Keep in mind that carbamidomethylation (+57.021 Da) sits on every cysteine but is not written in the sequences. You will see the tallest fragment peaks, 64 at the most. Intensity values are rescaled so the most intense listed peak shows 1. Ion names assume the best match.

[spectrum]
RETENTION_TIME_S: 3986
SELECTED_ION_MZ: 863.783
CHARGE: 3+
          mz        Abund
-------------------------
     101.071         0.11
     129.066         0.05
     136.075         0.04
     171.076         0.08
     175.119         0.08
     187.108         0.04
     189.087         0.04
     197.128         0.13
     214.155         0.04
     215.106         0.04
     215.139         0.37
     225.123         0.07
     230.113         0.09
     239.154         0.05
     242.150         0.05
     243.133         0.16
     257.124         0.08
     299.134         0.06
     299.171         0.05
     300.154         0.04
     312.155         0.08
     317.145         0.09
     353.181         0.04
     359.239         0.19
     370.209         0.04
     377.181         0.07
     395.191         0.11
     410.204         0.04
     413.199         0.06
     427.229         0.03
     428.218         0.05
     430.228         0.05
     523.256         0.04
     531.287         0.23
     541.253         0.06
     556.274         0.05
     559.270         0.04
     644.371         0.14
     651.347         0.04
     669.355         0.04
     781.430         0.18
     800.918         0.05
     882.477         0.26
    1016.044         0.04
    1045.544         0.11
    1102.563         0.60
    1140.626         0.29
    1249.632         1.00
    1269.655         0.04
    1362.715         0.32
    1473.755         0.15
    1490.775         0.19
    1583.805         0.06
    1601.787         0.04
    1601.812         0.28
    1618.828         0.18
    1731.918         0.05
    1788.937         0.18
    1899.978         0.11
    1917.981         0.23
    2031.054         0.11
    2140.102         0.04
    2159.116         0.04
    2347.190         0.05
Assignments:
  1249.632 y11+
  1102.563 y10+
  215.139 a2+
  1362.715 y12+
  1601.812 y14-NH3+
  882.477 y8+
  531.287 y5+
  1917.981 y17+
  1490.775 y13+
  359.239 y3+
  1618.828 y14+
  781.430 y7+
  1788.937 y16+
  243.133 b2+
  1473.755 y13-NH3+
  644.371 y6+
  1045.544 y9+
  2031.054 y18+
  1899.978 y17-H2O+
  101.071 imm Q
  230.113 internal TQ
  317.145 internal STQ
  312.155 b3-H2O+
  175.119 y1+
  171.076 internal ST-H2O
  257.124 internal QQ
  225.123 b2-H2O+
  299.134 internal STQ-H2O
  413.199 b4-H2O+
  242.150 internal QI
  800.918 y14-H2O++
  299.171 internal GIQ
  2347.190 y21+
  430.228 internal ISTQ
  1731.918 y15+
  559.270 b5+
  300.154 internal IEG
  189.087 internal ST
  214.155 internal QI-CO
  136.075 imm Y
  370.209 internal IQQ
  1016.044 y18++
  2159.116 y19+
  427.229 internal GIQQ
Peptide candidates:
#1 EISTQIEGIQQIFGYTHIGDALR - 99%
Modifications: none
Source protein: Collagen alpha-6(VI) chain (Col6a6, Q8C6K9)
Species: Mus musculus
Neutral mass: 2588.327 Da

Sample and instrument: Derived from Mus musculus. Sample conditions: material: heart. The protein sample was treated with trypsin for digestion. Data were collected on Q Exactive.